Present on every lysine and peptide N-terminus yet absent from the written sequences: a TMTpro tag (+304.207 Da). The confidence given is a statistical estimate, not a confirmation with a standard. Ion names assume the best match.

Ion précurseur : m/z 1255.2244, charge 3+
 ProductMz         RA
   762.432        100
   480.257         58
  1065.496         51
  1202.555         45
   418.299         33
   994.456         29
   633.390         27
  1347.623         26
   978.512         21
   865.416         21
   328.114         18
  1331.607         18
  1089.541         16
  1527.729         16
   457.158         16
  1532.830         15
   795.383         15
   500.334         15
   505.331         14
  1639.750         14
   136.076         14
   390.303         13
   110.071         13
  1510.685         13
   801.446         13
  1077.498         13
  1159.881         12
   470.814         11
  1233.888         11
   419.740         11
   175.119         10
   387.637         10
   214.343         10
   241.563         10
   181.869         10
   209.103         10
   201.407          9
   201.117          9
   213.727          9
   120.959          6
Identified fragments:
175.119 y1 +R
480.257 y4 +FAS
865.416 y8
994.456 y9 +E
1065.496 y10 +A
1202.555 y11 +H
1331.607 y12 +E
418.299 b1 +L
505.331 b2 +S
633.390 b4 +GA
762.432 b5 +E
1089.541 b8 +PDD
1347.623 b10 +EE
1510.685 b11 +Y
390.303 a1
1233.888 parent-CH4SO 3+
209.103 int. HA
328.114 int. PDD
457.158 int. EPDD
110.071 imm H
136.076 imm Y
Sequence: LSGAEPDDEEYQEFEEM(ox)LEHAEAAQDFASR (90%)
Elemental formula: C154[13C]7H236N38[15N]2O62S | Calculated monoisotopic mass: 3762.6440 Da | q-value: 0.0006 | Species: Mus musculus | Order not fixed by the main ion series: G3-A4, P6-D8, Q12-L18, A23-D26, F27-S29

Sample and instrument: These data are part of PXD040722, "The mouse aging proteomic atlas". In terms of species, the sample is from Mus musculus. Recorded for this sample: strain: C57BL/6J; genotype: wild type; mixed in run: ages 6, 15, 24 and 30 months. The digesting enzyme was trypsin. Recorded on Orbitrap Fusion Lumos.